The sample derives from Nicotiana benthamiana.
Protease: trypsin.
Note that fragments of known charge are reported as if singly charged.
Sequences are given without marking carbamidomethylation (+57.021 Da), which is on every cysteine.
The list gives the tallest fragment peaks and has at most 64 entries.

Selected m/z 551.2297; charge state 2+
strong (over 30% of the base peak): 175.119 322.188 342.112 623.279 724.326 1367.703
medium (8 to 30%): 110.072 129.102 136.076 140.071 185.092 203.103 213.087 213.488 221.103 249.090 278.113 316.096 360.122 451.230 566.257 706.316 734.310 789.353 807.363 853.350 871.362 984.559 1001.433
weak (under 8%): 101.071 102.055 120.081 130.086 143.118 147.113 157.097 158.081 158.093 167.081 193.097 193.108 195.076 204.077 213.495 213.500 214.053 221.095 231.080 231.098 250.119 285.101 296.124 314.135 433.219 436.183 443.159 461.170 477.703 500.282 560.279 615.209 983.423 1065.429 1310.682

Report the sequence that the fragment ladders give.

The neutral mass calculated from the precursor m/z 551.2297 and charge 2+ is 1100.445 Da.

Stepping through the y ions from the C-terminus, beginning from water plus a proton (19.018):
y1 175.119: +156.101 = R
y2 322.188: +147.069 = F
y3 451.230: +129.042 = E
y4 566.257: +115.027 = D
y5 623.279: +57.022 = G
y6 724.326: +101.047 = T
y7 871.362: +147.036 = M(+15.99)
Subtracting the last y ion from MH+: 230.09 = a gap consistent with E + T, or M + V

Together the steps give [230.09]M[+15.9949]TGDEFR, with each open stretch written as its mass.

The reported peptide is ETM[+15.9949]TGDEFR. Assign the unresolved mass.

ET weighs 230.090, for the gap of 230.09.
Calculated mass 1100.444 Da; observed 1100.445 Da.

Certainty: firm, 99%
Interpreted peaks:
m/z 102.055: a1
m/z 120.081: imm F
m/z 158.093: y1-NH3
m/z 175.119: y1
m/z 203.103: a2
m/z 213.087: b2-H2O
m/z 221.095: int TM[+15.9949]-CO
m/z 231.080: int TM[+15.9949]-H2O
m/z 231.098: b2
m/z 249.090: int TM[+15.9949]
m/z 314.135: b3-CH4SO
m/z 322.188: y2
m/z 360.122: b3-H2O
m/z 433.219: y3-H2O
m/z 436.183: y7(2+)
m/z 451.230: y3
m/z 461.170: b4-H2O
m/z 477.703: y8-H2O(2+)
m/z 566.257: y4
m/z 623.279: y5
m/z 706.316: y6-H2O
m/z 724.326: y6
m/z 807.363: y7-CH4SO
m/z 853.350: y7-H2O
m/z 871.362: y7